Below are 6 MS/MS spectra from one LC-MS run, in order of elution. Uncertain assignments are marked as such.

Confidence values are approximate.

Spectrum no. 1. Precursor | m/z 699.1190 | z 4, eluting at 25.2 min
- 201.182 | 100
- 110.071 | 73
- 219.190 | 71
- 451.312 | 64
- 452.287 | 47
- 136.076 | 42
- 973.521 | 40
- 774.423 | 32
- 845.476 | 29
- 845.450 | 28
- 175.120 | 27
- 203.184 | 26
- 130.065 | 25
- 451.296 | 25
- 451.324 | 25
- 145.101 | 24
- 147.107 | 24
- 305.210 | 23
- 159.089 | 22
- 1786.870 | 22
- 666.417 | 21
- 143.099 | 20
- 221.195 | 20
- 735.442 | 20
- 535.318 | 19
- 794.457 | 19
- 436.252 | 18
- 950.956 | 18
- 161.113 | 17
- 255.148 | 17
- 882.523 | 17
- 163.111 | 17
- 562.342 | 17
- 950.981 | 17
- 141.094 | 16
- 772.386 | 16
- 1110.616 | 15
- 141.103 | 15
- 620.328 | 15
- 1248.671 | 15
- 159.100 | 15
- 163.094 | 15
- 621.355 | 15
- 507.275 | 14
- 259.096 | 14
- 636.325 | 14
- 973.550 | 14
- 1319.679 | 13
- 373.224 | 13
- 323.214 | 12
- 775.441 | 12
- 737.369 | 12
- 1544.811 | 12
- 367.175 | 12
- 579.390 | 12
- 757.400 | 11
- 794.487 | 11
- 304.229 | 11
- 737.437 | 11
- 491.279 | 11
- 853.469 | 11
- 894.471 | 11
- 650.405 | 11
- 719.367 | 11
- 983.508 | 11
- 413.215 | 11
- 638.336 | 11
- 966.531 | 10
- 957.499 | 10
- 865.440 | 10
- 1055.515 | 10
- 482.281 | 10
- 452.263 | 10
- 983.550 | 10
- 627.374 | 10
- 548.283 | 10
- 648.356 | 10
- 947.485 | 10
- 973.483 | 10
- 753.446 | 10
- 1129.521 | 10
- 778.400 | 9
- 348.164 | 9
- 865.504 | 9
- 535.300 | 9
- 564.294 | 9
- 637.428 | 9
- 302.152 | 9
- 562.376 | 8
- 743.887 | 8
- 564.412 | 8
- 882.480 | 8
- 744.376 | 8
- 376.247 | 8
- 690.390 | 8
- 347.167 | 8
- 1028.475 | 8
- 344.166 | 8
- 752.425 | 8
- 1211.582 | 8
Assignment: (+304.21)-WEYSTRPVYGWGNVGSAQK(+304.21) (prob. 99%)
Mods: an iTRAQ 8-plex tag on the N-terminus and an iTRAQ 8-plex tag on K19
Observed mass: 2792.447 Da
Residues whose order the peaks leave open: W1-E2, Y3-G10, W11-G12, A17-Q18
Fragment matches: 136.076 -> immonium Y, 159.089 -> immonium W, 305.210 -> cleaved tag, 451.312 -> y1, 562.342 -> y2-NH3, 620.328 -> b2, 650.405 -> y3, 737.437 -> y4, 772.386 -> b10^2, 794.457 -> y5, 950.956 -> b13^2, 1786.870 -> b12

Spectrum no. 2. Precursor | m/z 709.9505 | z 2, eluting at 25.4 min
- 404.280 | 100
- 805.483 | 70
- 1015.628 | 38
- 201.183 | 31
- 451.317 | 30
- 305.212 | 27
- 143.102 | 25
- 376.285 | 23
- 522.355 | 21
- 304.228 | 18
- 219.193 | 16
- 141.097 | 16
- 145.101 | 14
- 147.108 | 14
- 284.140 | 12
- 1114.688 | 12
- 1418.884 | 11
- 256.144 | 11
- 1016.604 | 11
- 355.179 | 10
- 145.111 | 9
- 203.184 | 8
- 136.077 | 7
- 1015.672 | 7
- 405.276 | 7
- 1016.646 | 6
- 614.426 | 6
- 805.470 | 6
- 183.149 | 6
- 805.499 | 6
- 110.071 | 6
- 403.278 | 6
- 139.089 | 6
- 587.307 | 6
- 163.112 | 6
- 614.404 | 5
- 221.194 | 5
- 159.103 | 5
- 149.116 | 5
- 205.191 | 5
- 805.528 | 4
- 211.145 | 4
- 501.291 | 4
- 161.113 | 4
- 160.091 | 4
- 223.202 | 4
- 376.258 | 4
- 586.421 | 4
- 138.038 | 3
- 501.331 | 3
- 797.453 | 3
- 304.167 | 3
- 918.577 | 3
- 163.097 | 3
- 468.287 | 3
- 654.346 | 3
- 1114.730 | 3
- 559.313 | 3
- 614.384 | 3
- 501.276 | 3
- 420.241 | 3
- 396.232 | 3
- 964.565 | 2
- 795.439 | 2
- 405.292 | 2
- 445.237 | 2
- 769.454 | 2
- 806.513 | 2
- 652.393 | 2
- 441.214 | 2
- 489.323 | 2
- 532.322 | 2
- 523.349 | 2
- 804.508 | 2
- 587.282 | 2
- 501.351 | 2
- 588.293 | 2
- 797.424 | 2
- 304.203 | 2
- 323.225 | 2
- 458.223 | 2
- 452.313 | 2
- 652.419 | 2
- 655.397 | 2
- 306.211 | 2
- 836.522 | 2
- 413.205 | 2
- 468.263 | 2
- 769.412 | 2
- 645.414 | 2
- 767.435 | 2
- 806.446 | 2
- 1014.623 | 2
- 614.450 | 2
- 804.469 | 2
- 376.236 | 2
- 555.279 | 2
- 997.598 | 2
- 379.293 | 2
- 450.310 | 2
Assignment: (+304.21)-VPIPWAK(+304.21) (prob. 80%)
Observed mass: 1417.886 Da
Fragment matches: 305.212 -> cleaved tag, 376.285 -> a1, 404.280 -> b1, 451.317 -> y1, 468.263 -> int. IPWA, 501.331 -> b2, 522.355 -> y2, 586.421 -> a3, 614.426 -> b3, 805.483 -> y4, 918.577 -> y5, 1015.628 -> y6

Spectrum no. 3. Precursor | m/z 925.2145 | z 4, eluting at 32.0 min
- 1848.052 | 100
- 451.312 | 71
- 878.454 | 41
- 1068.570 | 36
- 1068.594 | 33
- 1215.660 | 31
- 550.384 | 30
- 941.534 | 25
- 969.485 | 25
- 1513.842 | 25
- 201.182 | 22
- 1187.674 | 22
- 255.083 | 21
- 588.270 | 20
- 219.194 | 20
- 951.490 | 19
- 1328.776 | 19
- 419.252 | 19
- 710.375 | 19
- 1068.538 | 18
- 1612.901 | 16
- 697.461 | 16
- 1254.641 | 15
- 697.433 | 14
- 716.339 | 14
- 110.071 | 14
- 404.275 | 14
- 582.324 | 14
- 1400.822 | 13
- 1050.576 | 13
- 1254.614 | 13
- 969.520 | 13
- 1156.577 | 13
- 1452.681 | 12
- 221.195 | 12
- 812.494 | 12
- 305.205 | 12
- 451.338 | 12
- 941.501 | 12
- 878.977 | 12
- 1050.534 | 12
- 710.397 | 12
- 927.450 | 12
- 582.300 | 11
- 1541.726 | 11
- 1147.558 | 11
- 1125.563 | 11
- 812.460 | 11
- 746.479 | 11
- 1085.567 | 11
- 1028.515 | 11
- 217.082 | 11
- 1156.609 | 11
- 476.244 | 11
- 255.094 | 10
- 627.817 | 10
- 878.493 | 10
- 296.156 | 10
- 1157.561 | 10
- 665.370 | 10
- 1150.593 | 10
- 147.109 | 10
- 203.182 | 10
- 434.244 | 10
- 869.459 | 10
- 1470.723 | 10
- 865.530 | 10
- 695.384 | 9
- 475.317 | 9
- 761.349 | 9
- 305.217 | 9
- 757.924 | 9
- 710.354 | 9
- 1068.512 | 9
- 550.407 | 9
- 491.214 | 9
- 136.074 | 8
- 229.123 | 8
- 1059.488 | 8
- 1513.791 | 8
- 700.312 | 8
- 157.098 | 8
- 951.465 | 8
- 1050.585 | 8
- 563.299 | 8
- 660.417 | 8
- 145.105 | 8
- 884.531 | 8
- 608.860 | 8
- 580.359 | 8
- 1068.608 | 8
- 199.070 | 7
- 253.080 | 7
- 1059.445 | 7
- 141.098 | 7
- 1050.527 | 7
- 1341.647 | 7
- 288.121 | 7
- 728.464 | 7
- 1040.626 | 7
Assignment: (+304.21)-NYQTGTVGESEAVQSSPPTYEQVEDFVK(+304.21) (prob. 99%)
Mods: an iTRAQ 8-plex tag on the N-terminus and an iTRAQ 8-plex tag on K28
Observed mass: 3696.829 Da
Residues whose order the peaks leave open: T4-T6, V13-S16, P17-V23
Fragment matches: 136.074 -> immonium Y, 419.252 -> b1, 451.312 -> y1, 491.214 -> int. PTYE, 550.384 -> y2, 582.324 -> b2, 697.461 -> y3, 710.375 -> b3, 812.494 -> y4, 869.459 -> y12-H2O^2, 878.454 -> y12^2, 941.501 -> a6, 941.534 -> y5, 951.490 -> b6-H2O, 969.485 -> b6, 1050.534 -> b7-H2O, 1068.570 -> b7, 1125.563 -> b8, 1254.614 -> b9, 1341.647 -> b10, 1452.681 -> b11-H2O, 1470.723 -> b11, 1541.726 -> b12

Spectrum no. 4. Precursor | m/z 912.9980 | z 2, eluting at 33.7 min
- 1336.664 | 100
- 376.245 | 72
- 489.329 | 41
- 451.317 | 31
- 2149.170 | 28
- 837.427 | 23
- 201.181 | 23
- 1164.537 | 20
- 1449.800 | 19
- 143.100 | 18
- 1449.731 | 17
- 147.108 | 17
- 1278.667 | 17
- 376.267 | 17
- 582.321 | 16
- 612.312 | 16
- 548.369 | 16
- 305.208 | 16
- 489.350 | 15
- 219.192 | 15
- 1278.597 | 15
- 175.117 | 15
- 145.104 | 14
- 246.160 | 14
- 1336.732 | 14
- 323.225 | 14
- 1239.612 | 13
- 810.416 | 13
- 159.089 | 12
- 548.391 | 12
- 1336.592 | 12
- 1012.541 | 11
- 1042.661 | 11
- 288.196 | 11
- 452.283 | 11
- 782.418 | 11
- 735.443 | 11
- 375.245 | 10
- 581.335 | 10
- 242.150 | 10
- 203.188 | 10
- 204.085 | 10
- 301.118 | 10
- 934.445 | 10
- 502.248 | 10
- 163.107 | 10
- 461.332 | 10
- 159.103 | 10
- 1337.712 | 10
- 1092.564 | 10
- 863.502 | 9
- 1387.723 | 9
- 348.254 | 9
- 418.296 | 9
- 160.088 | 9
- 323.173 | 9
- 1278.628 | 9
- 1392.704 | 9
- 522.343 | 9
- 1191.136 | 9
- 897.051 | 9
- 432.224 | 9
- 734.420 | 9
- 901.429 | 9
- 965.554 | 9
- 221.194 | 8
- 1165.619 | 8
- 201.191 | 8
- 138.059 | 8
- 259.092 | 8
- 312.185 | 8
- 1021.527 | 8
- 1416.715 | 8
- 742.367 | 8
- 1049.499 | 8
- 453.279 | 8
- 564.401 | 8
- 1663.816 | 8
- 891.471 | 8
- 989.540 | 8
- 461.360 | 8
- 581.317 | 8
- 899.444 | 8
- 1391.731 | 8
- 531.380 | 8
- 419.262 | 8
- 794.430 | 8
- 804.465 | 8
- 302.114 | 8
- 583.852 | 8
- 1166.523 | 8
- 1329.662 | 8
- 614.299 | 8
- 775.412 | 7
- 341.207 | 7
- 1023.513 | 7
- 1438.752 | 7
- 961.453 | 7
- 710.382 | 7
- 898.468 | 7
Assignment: (+304.21)-ALPFASGFVGQAEAR (prob. 90%)
Mods: an iTRAQ 8-plex tag on the N-terminus
Observed mass: 1823.981 Da
Residues whose order the peaks leave open: A5-E13
Fragment matches: 175.117 -> y1, 246.160 -> y2, 348.254 -> a1, 376.245 -> b1, 432.224 -> int. FVGQ, 461.332 -> a2, 489.329 -> b2, 502.248 -> y10-H2O^2, 614.299 -> y6-NH3, 1092.564 -> y11, 1239.612 -> y12, 1336.664 -> y13, 1449.731 -> y14

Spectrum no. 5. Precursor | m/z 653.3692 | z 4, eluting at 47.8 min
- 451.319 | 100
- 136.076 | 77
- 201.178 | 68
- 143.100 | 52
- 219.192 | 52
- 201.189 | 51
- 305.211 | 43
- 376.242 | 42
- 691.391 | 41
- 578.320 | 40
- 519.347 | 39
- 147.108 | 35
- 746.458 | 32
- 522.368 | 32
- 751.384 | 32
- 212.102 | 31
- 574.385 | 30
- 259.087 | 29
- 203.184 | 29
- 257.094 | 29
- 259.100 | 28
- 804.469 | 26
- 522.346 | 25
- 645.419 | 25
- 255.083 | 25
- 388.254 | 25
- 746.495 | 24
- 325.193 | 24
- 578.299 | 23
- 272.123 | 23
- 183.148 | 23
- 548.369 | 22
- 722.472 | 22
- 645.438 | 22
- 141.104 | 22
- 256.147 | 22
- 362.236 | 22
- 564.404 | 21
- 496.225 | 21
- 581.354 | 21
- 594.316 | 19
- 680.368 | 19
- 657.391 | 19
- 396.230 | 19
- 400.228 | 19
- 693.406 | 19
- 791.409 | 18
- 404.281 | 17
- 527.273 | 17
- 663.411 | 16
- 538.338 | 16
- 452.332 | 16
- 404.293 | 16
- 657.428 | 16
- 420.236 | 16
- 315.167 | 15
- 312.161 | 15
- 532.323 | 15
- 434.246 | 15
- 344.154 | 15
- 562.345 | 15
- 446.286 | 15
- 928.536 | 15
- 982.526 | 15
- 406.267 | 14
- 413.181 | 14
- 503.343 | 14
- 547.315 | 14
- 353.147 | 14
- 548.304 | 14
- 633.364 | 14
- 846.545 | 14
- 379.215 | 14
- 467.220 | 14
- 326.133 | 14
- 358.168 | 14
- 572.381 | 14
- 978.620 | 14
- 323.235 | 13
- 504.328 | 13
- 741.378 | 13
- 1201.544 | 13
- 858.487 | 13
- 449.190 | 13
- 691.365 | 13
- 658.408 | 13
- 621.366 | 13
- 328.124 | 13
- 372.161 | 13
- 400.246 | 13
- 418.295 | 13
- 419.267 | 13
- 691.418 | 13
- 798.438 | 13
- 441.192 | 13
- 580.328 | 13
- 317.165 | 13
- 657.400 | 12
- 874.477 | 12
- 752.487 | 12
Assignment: (+304.21)-GSEILSNLTVGTPWETVAK(+304.21) (prob. 90%)
Mods: an iTRAQ 8-plex tag on the N-terminus and an iTRAQ 8-plex tag on K19
Observed mass: 2609.448 Da
Residues whose order the peaks leave open: S2-E3, S6-E15, T16-V17
Fragment matches: 305.211 -> cleaved tag, 362.236 -> b1, 451.319 -> y1, 522.346 -> y2, 578.299 -> b3, 691.391 -> b4, 722.472 -> y4, 804.469 -> b5
Probably mixed in: (+304.21)-VVAALGYDNGFFAPGR (3+), giving 400.228 -> y4, 574.385 -> b3, 645.419 -> b4, 751.384 -> y7

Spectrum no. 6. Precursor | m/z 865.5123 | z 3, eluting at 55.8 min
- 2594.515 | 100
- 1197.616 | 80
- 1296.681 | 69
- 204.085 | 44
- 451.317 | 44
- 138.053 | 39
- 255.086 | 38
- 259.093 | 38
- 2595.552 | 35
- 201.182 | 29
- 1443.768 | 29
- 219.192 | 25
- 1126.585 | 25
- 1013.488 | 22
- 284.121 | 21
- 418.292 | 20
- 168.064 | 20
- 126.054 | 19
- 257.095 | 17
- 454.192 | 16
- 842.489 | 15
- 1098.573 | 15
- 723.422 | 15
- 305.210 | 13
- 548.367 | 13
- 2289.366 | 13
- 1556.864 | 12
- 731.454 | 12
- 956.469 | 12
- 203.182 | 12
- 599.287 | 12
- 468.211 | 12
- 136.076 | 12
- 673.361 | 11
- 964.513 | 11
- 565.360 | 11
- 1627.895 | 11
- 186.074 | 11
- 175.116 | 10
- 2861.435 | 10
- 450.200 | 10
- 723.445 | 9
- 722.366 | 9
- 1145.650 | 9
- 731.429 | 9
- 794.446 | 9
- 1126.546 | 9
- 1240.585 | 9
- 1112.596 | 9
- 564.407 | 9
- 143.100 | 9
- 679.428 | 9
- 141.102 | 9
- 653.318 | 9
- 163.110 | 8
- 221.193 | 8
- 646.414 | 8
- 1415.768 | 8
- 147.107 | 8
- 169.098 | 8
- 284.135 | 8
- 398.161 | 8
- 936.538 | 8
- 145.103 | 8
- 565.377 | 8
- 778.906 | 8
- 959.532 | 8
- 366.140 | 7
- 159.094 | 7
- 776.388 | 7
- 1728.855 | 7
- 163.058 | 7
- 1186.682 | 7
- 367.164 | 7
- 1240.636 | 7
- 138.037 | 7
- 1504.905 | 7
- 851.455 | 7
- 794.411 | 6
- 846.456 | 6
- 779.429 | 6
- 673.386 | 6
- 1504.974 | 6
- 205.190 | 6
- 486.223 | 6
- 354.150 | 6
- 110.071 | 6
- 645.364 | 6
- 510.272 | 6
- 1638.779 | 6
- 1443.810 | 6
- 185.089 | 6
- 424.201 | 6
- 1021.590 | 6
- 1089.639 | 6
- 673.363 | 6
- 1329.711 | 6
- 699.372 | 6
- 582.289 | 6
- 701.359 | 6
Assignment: (+304.21)-LLDSIEDLK(+304.21)LDSIVLGSR (prob. 90%)
Mods: an iTRAQ 8-plex tag on the N-terminus and an iTRAQ 8-plex tag on K9
Observed mass: 2593.515 Da
Residues whose order the peaks leave open: L2-D7, L8-K9, S12-S17
Fragment matches: 175.116 -> y1, 305.210 -> cleaved tag, 418.292 -> b1, 731.429 -> y7, 846.456 -> y8, 959.532 -> y9, 1504.905 -> y11

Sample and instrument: Sample organism: Arachis hypogaea. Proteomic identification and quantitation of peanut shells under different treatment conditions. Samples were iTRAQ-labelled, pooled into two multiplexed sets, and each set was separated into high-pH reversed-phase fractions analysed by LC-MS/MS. Sample details: run type: fraction series; material: shell; extract: high-pH reversed-phase peptide fraction; itraq channels: mixed treatment conditions. The sample was digested using trypsin. Acquisition instrument: TripleTOF 5600.